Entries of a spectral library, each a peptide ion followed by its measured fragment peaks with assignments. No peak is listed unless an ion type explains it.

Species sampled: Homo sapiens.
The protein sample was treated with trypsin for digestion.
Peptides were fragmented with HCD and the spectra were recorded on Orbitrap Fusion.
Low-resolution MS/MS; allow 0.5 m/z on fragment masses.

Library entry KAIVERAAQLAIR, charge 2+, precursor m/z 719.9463
  1265.84 | 0.195 = b12 iso1
  1264.88 | 0.207 = b12
  1236.84 | 0.158 = a12
  1222.84 | 0.097 = y11-NH3
  1152.78 | 0.085 = b11 iso1
  1151.79 | 0.110 = b11
  1110.74 | 0.078 = y10-NH3 iso1
  1109.72 | 0.147 = y10-NH3
  1080.71 | 0.062 = b10
  1011.72 | 0.120 = y9-NH3 iso1
  1010.61 | 0.159 = y9-NH3
  967.48 | 0.119 = b9
  711.40 | 1.000 = p-H2O 2+
  671.45 | 0.238 = y6
  656.36 | 0.501 = y12 2+
  541.49 | 0.153 = b5
  484.50 | 0.090 = b9 2+
  450.00 | 0.280 = y8 2+
  412.31 | 0.071 = b4
  384.41 | 0.065 = a4
  359.38 | 0.069 = y3
  313.29 | 0.079 = b3
  271.25 | 0.073 = y2-NH3
  175.18 | 0.536 = y1
  157.10 | 0.081 = y1-H2O
Match confidence: 99%

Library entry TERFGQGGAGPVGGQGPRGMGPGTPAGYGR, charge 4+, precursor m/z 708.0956
  1157.63 | 0.013 = b12
  1105.90 | 0.095 = b24 2+
  963.75 | 0.268 = y21 2+
  962.49 | 0.195 = b10 iso1
  961.49 | 0.311 = b10
  935.27 | 0.462 = y20 2+
  904.50 | 0.140 = b9
  886.78 | 0.267 = y19 2+
  837.24 | 1.000 = y18 2+
  808.75 | 0.213 = y17 2+
  716.18 | 0.111 = y15 2+
  623.96 | 0.150 = y20 3+
  621.43 | 0.091 = y6 iso1
  620.44 | 0.226 = y6
  529.98 | 0.022 = b11 2+
  524.38 | 0.030 = y5 iso1
  523.31 | 0.077 = y5
  481.48 | 0.036 = b10 2+
  452.38 | 0.082 = y4
  395.19 | 0.021 = y3
  387.29 | 0.018 = b3
  361.39 | 0.023 = y7 2+
  310.89 | 0.201 = y6 2+
  231.19 | 0.013 = b2
  175.19 | 0.017 = y1
Match confidence: 99%

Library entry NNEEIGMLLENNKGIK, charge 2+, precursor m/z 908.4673
  1458.85 | 0.160 = y13
  1330.88 | 0.287 = y12 iso1
  1329.84 | 0.285 = y12
  1217.67 | 0.526 = y11 iso1
  1216.76 | 1.000 = y11
  1200.84 | 0.128 = y11-NH3 iso1
  1199.73 | 0.264 = y11-NH3
  1159.71 | 0.353 = y10
  1029.69 | 0.268 = y9 iso1
  1028.74 | 0.435 = y9
  915.56 | 0.444 = y8
  899.73 | 0.331 = p-H2O 2+
  802.54 | 0.423 = y7
  794.69 | 0.259 = y14 2+
  785.57 | 0.201 = y7-NH3 or y14-H2O 2+
  771.31 | 0.210 = b7-NH3
  673.49 | 0.274 = y6
  640.30 | 0.234 = b6-NH3
  559.45 | 0.115 = y5
  542.34 | 0.127 = y5-NH3
  487.22 | 0.606 = b4
  471.23 | 0.130 = b4-NH3 iso1
  470.25 | 0.317 = b4-NH3
  445.29 | 0.140 = y4
  358.19 | 0.383 = b3
  341.19 | 0.213 = b3-NH3
  317.35 | 0.131 = y3
  229.09 | 0.386 = b2
  212.11 | 0.175 = b2-NH3
  201.12 | 0.152 = a2
  147.11 | 0.189 = y1
  129.15 | 0.495 = y1-H2O
Match confidence: 99%

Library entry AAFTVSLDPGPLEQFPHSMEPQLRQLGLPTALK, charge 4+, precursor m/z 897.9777
  1393.11 | 0.279 = y25 2+
  1344.58 | 0.139 = y24 2+
  1146.49 | 0.237 = y20 2+
  1082.37 | 0.308 = y19 2+
  1008.90 | 1.000 = y18 2+
  967.48 | 0.528 = y26 3+
  718.22 | 0.282 = y13 2+
  529.39 | 0.161 = y5
  473.31 | 0.114 = b5-H2O iso1
  472.32 | 0.265 = b5-H2O
  391.26 | 0.201 = b4
  374.28 | 0.094 = b4-H2O iso1
  373.27 | 0.331 = b4-H2O
Match confidence: 99%

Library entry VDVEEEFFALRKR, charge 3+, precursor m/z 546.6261
  938.70 | 0.011 = y7 iso1
  937.61 | 0.017 = y7
  770.17 | 0.968 = y12 2+
  761.16 | 0.107 = y12-H2O 2+
  712.69 | 1.000 = y11 2+
  663.11 | 0.669 = y10 2+
  654.07 | 0.143 = y10-H2O 2+
  598.63 | 0.443 = y9 2+
  533.88 | 0.104 = y8 2+ or b9 2+
  469.48 | 0.139 = y7 2+
  395.81 | 0.043 = y6 2+
  303.20 | 0.023 = y2
  215.10 | 0.182 = b2
  187.16 | 0.155 = a2
  175.11 | 0.149 = y1
  120.22 | 0.058 = F immonium
Match confidence: 99%

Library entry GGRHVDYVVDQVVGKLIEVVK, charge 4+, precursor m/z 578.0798
  1326.79 | 0.056 = y12
  1226.71 | 0.067 = b11
  1194.75 | 0.045 = y11-NH3
  1098.61 | 0.124 = b10 or y19 2+
  1083.71 | 0.100 = y10
  1082.57 | 0.080 = b20 2+
  985.64 | 0.178 = y9 iso1
  984.70 | 0.383 = y9
  983.31 | 0.243 = b18 2+
  902.31 | 0.188 = y16 2+
  886.63 | 0.276 = y8 iso1
  885.59 | 0.692 = y8
  884.40 | 0.248 = b8
  862.23 | 0.140 = b16 2+
  844.96 | 0.300 = y15 2+
  786.45 | 0.199 = b7 iso1
  785.39 | 0.481 = b7
  763.28 | 0.236 = y14 2+
  713.69 | 1.000 = y13 2+
  700.49 | 0.199 = y6
  663.72 | 0.544 = b12 2+ or y12 2+
  622.30 | 0.361 = b6
  613.93 | 0.481 = b11 2+
  550.05 | 0.544 = b10 2+
  542.46 | 0.203 = y10 2+
  492.46 | 0.438 = b9 2+
  442.59 | 0.545 = b12 3+ or b8 2+
  408.21 | 0.282 = b4
  393.33 | 0.717 = b7 2+
  311.63 | 0.806 = b6 2+
  246.21 | 0.152 = y2
  147.07 | 0.256 = y1
  136.05 | 0.257 = Y immonium
  129.11 | 0.416 = y1-H2O
Match confidence: 99%